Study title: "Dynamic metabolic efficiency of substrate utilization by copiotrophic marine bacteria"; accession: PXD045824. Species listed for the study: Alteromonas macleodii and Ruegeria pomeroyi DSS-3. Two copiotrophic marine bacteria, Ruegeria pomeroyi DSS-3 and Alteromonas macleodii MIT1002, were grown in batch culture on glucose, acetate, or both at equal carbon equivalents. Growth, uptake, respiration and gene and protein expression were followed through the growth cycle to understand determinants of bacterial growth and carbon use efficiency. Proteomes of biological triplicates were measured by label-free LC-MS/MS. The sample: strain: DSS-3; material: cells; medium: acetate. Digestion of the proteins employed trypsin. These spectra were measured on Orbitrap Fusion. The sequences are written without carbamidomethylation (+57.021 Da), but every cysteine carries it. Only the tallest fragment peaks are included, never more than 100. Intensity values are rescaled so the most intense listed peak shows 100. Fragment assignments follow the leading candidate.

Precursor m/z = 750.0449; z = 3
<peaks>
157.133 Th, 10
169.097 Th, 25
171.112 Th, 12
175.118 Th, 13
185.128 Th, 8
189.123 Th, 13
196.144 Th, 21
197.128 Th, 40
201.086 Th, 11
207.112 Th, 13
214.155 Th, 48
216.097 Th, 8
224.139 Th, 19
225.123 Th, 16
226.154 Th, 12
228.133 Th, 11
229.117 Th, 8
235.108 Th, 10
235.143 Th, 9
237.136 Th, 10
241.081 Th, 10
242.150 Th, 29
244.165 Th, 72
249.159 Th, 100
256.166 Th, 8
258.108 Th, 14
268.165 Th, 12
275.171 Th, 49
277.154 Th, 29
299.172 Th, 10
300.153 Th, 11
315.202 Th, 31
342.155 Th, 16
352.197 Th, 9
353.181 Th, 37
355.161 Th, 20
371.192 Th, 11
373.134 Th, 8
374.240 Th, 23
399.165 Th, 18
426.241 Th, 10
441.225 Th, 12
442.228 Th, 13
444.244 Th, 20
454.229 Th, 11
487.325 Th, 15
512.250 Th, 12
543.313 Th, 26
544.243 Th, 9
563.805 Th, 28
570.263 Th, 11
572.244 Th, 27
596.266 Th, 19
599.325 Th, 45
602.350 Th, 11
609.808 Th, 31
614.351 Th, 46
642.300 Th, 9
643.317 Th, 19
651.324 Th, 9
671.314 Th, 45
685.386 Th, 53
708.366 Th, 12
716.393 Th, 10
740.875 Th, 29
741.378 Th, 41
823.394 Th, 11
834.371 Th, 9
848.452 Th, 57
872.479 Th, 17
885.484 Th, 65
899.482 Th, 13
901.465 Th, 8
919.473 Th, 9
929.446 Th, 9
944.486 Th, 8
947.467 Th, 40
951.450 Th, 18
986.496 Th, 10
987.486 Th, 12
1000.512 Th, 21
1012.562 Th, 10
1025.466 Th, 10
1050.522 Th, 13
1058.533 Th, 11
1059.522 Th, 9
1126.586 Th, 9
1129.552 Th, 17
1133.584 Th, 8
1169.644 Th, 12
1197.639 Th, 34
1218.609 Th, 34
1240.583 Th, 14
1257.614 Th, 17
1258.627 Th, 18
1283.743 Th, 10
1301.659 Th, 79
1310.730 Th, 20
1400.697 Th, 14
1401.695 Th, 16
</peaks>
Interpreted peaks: y(2)-H2O+ (226.154), y(2)+ (244.165), a(2)+ (249.159), internal AGE (258.108), internal VPA (268.165), b(2)+ (277.154), internal AVE (300.153), y(3)+ (315.202), internal GFH (342.155), internal PAGE (355.161), internal AAVE (371.192), y(4)-H2O+ (426.241), internal GFHV (441.225), y(4)+ (444.244), internal PAGEV (454.229), y(5)+ (543.313), y(6)+ (614.351), b(12)-H2O++ (642.300), y(7)+ (685.386), y(8)+ (848.452), a(8)+ (919.473), b(8)-H2O+ (929.446), b(8)+ (947.467), y(19)++ (986.496), y(10)-NH3+ (1059.522), y(11)+ (1133.584), y(13)+ (1301.659), b(13)+ (1400.697), b(13)+ iso1 (1401.695)
Peptide call: LYTEGFHVPAGEVYAAVEAPK - 99%
PTMs: none
Elemental formula: C105H154N24O31
Monoisotopic mass: 2247.1212 Da
Precursor error: -3.7 ppm
Matched intensity: 37%
Cleavages seen: 10 of 20
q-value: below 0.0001
Species: Ruegeria pomeroyi
Order not shown by the fragments: L1-Y2, T3-V8, P9-A10, G11-V13, P20-K21
Likely co-fragmented peptide: QLQEDPWDLVGAK/2 at m/z 749.88, with b(2)+ (242.150), y(3)+ (275.171), y(4)+ (374.240), y(5)+ (487.325), y(6)+ (602.350), y(8)+ (885.484), y(9)+ (1000.512), y(10)+ (1129.552), y(11)+ (1257.614)